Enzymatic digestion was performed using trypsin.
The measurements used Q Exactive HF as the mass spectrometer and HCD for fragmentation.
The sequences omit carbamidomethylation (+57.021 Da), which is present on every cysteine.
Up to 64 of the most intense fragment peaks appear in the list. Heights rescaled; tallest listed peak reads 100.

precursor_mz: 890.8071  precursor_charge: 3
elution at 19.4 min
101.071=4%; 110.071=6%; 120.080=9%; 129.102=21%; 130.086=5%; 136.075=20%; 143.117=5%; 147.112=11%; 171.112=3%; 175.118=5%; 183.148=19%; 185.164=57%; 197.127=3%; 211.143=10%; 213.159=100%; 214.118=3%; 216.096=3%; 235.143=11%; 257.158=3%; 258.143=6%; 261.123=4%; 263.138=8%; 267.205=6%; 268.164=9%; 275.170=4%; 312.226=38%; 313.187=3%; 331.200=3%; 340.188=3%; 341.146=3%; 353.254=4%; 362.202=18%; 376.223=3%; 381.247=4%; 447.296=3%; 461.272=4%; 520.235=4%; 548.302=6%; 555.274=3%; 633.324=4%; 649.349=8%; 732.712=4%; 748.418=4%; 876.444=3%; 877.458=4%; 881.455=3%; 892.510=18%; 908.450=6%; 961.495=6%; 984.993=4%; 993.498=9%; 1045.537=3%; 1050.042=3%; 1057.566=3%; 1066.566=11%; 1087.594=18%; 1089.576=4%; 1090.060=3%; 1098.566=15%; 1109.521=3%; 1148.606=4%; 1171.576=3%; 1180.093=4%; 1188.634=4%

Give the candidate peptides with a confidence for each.
VIVYPIGIGQTGM[+15.9949]HTPLEVTSVSQK, probability 0.99

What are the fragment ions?
101.071: immonium Q
110.071: immonium H
129.102: y1-H2O
130.086: y1-NH3
136.075: immonium Y
143.117: int(IG-CO)
147.112: y1
171.112: int(IG)
183.148: int(PI-CO)
185.164: a2
211.143: int(PI)
213.159: b2
216.096: int(SQ)
235.143: int(VY-CO)
257.158: y2-H2O
258.143: y2-NH3
261.123: int(YP)
263.138: int(VY)
268.164: int(PIG)
275.170: y2
312.226: b3
340.188: int(PLE)
362.202: y3
376.223: int(IVY)
381.247: int(PIGI)
461.272: y4
548.302: y5
649.349: y6
748.418: y7
876.444: y17-CH4SO 2+
877.458: y8
908.450: y17 2+
961.495: y19-CH4SO 2+
984.993: y19-NH3 2+
993.498: y19 2+
1050.042: y20 2+
1066.566: y21-CH4SO 2+
1087.594: y10
1090.060: y21-NH3 2+
1098.566: y21 2+
1171.576: y22-NH3 2+
1180.093: y22 2+
1188.634: y11

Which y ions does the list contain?
y1, y2, y3, y4, y5, y6, y7, y8, y10, y11, y17, y19, y20, y21 and y22.

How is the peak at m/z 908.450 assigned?
At m/z 908.450: y17 2+, corresponding to the last 17 residues (GQTGMHTPLEVTSVSQK), charge 2+.

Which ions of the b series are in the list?
b2 and b3.

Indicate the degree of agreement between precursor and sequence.
Theory gives m/z 890.8106; the error is then -3.9 ppm.